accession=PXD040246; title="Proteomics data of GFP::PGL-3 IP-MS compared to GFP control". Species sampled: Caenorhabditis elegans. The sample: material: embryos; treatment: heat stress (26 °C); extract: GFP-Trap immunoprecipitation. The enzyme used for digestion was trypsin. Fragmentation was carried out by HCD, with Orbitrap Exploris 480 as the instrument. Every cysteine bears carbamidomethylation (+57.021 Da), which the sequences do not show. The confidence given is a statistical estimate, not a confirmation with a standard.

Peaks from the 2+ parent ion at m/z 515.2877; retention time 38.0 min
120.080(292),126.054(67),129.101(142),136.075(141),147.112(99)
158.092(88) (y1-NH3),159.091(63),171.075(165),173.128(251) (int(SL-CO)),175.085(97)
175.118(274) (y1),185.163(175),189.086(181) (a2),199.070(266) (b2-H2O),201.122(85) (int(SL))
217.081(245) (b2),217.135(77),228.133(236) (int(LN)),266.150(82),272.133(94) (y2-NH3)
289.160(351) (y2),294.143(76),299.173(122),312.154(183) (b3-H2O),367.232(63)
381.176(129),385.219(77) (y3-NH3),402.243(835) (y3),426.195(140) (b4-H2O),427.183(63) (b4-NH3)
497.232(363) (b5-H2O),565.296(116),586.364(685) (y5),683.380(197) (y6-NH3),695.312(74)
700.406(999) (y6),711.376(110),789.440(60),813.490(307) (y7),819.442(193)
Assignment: ESLNALLNR, probability 99%
Share of listed intensity explained: 72%; Cleavages seen: 6 of 8; Protein's organism: Caenorhabditis elegans; Precursor neutral mass: 1028.561 Da; Order not fixed by the main ion series: E1-S2, A5-L6